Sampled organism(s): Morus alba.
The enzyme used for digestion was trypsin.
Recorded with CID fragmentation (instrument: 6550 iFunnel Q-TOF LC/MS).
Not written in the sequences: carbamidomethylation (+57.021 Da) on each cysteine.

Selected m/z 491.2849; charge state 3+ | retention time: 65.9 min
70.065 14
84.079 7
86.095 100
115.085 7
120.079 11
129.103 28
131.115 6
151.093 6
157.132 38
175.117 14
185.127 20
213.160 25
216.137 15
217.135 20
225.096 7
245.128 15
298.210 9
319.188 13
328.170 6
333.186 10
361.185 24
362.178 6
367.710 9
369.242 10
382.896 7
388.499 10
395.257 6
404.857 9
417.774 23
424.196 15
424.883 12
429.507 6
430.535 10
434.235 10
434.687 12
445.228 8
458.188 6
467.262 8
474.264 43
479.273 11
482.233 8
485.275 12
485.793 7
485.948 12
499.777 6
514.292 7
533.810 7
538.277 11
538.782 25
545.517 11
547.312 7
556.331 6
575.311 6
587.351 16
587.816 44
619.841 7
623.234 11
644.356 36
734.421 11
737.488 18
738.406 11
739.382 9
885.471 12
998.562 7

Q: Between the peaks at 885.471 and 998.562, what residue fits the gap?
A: A difference of 113.091 is observed; it matches leucine or isoleucine (L/I), residue mass 113.084.

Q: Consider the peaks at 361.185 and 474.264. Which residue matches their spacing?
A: Measured gap 113.079 versus residue mass 113.084: a match to leucine or isoleucine (L/I).

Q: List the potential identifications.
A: SKPGGLPTFLLADR
Assignment confidence: high, 90%
Not ruled out: n/a

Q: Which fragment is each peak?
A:
  70.065 imm(P)
  84.079 imm(K-NH3)
  86.095 imm(L/I)
  120.079 imm(F)
  175.117 y1
  216.137 b2
  298.210 internal LLA
  319.188 b7++
  361.185 y3
  367.710 y6++
  434.235 b9-H2O++
  474.264 y4
  485.275 p-H2O+++
  499.777 b10++
  514.292 y9-H2O++
  556.331 b11++
  587.351 y5
  619.841 y12-H2O++
  734.421 y6
  738.406 b8
  885.471 b9
  998.562 b10